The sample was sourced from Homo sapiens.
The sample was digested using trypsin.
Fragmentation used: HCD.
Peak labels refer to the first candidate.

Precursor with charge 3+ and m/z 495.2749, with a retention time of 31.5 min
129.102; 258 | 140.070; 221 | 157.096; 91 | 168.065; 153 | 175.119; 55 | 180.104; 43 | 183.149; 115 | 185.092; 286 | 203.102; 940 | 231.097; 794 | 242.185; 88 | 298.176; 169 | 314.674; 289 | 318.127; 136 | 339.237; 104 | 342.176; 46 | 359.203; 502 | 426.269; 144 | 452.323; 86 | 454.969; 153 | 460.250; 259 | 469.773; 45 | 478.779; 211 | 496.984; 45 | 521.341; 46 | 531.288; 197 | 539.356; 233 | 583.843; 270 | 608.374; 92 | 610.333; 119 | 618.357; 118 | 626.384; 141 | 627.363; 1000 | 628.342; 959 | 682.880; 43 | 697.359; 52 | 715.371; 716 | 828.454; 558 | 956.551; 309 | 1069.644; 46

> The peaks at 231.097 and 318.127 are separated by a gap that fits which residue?
Gap: 87.030 | Match: serine (S) | Residue mass: 87.032

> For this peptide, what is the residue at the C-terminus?
Arginine, symbol R.

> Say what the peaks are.
175.12 y1; 359.20 y3; 180.10 y3^2; 460.25 y4; 531.29 y5; 628.34 y6; 314.67 y6^2; 715.37 y7; 828.45 y8; 956.55 y9; 478.78 y9^2; 583.84 y11^2; 627.36 y12^2; 231.10 b2; 318.13 b3; 342.18 y3-17; 610.33 y6-18; 697.36 y7-18; 469.77 y9-18^2; 618.36 y12-18^2; 682.88 y13-18^2; 203.10 a2; 157.10 internal SP-28; 185.09 internal SP; 242.19 internal IK; 298.18 internal SPI; 339.24 internal PIK; 426.27 internal SPIK; 452.32 internal PIKL; 539.36 internal PIKLS

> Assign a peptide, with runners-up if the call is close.
TESPIKLSPATPSR
Confidence in the match: firm
Could also be: none

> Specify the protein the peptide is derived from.
ATPase MORC2 (MORC2, Q9Y6X9), residues 723 to 736.

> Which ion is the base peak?
For m/z 627.363, the assignment is y12^2: the last 12 residues (SPIKLSPATPSR), charge 2+.

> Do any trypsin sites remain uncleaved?
1 (after K6).